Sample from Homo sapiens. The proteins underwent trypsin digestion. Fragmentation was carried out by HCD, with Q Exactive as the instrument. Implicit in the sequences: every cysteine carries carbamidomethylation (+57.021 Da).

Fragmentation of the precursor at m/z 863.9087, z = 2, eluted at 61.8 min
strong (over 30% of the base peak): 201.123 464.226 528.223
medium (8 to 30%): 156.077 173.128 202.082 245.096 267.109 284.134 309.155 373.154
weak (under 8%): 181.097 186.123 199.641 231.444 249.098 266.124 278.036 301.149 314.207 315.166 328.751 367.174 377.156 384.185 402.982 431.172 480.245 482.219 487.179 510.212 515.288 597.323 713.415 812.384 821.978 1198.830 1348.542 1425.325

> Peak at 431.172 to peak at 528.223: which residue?
Observed 97.051, residue mass 97.053, matched to proline (P).

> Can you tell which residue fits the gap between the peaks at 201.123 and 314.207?
A gap of 113.084 fits leucine or isoleucine (L/I), residue mass 113.084.

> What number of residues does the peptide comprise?
Its length is 16 residues.

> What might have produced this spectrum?
SLLSNVEGDNAVPM(ox)QH
Estimated confidence: 0.99

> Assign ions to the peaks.
528.223 (y(4)), 464.226 (y(4)-CH4SO), 201.123 (b(2)), 173.128 (a(2)), 373.154 (int(PM(ox)Q)), 267.109 (y(2)-NH3), 156.077 (y(1)), 284.134 (y(2)), 245.096 (int(PM(ox))), 202.082 (int(SN)), 431.172 (y(3)), 314.207 (b(3)), 266.124 (y(2)-H2O), 301.149 (int(SNV)), 367.174 (y(3)-CH4SO), 315.166 (int(LSN)), 510.212 (y(4)-H2O), 597.323 (b(6)-NH3), 515.288 (b(5))

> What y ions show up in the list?
y1, y2, y3 and y4.

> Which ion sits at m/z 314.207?
What appears at m/z 314.207 is b(3), namely the first 3 residues (SLL), charge 1+.

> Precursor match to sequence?
Error +2.1 ppm vs. calculated m/z 863.9069.